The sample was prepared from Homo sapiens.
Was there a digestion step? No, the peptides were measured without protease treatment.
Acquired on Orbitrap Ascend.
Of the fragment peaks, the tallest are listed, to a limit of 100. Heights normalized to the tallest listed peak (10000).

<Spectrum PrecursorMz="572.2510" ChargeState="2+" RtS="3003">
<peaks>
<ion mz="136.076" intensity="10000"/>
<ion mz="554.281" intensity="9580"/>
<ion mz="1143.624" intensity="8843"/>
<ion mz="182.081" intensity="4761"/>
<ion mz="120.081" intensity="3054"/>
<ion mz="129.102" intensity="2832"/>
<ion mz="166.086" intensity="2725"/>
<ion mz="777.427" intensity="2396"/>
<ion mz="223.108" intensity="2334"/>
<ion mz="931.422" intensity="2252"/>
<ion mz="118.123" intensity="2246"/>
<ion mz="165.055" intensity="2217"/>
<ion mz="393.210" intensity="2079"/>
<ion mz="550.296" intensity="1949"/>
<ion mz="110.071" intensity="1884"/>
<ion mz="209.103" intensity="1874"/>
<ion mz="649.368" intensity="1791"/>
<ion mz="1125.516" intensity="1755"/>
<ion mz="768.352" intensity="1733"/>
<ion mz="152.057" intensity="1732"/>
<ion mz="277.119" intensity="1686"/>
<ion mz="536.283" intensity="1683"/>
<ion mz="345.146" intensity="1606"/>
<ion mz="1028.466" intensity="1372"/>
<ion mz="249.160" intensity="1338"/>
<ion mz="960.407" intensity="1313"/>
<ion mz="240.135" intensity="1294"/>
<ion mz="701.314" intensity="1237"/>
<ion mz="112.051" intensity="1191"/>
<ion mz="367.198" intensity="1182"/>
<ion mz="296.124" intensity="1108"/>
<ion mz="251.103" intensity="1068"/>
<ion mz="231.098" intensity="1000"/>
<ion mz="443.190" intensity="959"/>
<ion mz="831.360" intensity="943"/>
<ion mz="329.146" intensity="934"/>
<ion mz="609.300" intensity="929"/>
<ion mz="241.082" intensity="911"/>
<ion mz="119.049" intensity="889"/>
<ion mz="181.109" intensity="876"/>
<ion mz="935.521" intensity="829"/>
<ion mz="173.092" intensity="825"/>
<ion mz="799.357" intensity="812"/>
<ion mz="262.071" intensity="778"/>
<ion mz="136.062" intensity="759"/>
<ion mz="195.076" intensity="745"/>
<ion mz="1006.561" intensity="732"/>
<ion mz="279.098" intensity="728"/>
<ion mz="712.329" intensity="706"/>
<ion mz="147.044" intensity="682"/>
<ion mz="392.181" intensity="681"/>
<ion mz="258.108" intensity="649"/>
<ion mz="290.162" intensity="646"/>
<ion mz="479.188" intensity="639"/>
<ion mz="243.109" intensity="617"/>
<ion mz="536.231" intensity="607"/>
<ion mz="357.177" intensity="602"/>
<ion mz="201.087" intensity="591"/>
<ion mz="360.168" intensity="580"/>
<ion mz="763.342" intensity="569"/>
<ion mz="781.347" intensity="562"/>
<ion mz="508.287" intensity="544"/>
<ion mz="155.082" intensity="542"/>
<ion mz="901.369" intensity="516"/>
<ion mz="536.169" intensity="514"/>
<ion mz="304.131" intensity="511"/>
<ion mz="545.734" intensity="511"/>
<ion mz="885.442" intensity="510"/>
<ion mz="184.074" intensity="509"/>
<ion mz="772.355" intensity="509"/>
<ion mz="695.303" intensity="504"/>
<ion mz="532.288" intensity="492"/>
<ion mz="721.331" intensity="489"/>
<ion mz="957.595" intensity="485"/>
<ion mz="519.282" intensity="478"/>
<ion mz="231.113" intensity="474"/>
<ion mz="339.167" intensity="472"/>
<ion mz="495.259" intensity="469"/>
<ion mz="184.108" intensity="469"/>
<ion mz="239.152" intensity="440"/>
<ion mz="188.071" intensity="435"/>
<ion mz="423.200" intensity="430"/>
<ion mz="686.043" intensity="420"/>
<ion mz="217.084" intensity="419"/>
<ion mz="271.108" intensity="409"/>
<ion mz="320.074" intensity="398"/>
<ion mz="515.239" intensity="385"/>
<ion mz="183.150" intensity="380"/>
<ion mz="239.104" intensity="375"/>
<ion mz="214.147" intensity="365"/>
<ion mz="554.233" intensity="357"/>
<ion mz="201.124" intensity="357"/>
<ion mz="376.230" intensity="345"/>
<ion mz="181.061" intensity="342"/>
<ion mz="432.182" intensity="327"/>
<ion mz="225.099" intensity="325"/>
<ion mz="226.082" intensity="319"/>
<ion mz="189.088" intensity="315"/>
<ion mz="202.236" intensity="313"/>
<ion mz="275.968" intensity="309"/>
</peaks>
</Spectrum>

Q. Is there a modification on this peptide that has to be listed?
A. No, none.

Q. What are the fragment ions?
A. 136.076 is imm(Y), 173.092 is a2, 182.081 is y1, 201.087 is b2, 329.146 is b3, 345.146 is y2, 432.182 is y3, 443.190 is b4, 695.303 is b7-NH3, 701.314 is y6, 712.329 is b7, 781.347 is b8-H2O, 799.357 is b8

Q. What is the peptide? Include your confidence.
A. AEQNPTASYY
Certainty: 99%
Close rivals: -
Looks chimeric with: HAVDLIQKGY (2+), giving 209.103 is b2, 239.104 is y2, 367.198 is y3, 423.200 is b4, 495.259 is y4, 536.283 is b5, 649.368 is b6, 777.427 is b7, 935.521 is y8, 1006.561 is y9